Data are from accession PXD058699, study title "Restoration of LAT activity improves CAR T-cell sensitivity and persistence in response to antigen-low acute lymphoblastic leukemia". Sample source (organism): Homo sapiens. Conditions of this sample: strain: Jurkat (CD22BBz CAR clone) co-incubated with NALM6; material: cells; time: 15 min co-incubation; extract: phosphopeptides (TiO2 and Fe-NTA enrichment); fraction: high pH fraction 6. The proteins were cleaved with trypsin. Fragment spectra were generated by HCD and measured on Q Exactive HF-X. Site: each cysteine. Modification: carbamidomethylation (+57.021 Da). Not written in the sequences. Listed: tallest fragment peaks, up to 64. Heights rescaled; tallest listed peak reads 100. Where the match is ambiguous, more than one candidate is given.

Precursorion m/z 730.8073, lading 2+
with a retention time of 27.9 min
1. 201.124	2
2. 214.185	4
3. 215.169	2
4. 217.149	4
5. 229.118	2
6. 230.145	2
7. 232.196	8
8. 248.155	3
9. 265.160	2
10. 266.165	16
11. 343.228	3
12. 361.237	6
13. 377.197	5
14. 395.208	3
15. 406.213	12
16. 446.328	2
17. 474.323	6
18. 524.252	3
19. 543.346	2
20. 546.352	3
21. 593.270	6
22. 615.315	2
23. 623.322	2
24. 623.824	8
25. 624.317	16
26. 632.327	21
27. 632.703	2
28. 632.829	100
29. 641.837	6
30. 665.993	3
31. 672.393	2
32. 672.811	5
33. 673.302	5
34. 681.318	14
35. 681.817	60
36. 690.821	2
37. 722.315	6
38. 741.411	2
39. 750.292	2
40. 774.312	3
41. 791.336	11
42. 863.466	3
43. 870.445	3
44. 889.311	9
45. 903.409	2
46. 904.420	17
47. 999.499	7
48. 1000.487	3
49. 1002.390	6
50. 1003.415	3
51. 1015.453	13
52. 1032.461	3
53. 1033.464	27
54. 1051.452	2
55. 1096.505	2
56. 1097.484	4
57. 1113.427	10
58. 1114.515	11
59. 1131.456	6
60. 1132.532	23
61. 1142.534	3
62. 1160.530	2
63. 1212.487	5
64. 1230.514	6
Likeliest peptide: K(+4.03)VELS(+79.97)ES(+79.97)EEDK(+4.03)
ID confidence: almost certain, 99%
Competing matches: none found
Formula: C53H83[2H]8N13O30P2
Intensity explained: 30%
Bond coverage: 6 of 10
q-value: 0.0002
Protein match: Serine/arginine repetitive matrix protein 1 (SRRM1, Q8IYB3)
Taxon: Homo sapiens
Measured neutral mass: 1459.600 Da
Fragment ions:
ion	m/z
y2	266.165
y3	395.208
y4	524.252
b2	232.196
b3	361.237
b4	474.323
y2-H2O	248.155
y3-H2O	377.197
y5-H3PO4	593.270
y6-H3PO4	722.315
y7-H3PO4	889.311
y8-H3PO4	1002.390
y10-H3PO4	1230.514
b2-H2O	214.185
b2-NH3	215.169
b3-H2O	343.228
b5-H3PO4	543.346
b6-H3PO4	672.393
b10-H3PO4	1212.487
a4	446.328
parent-H3PO4++	681.817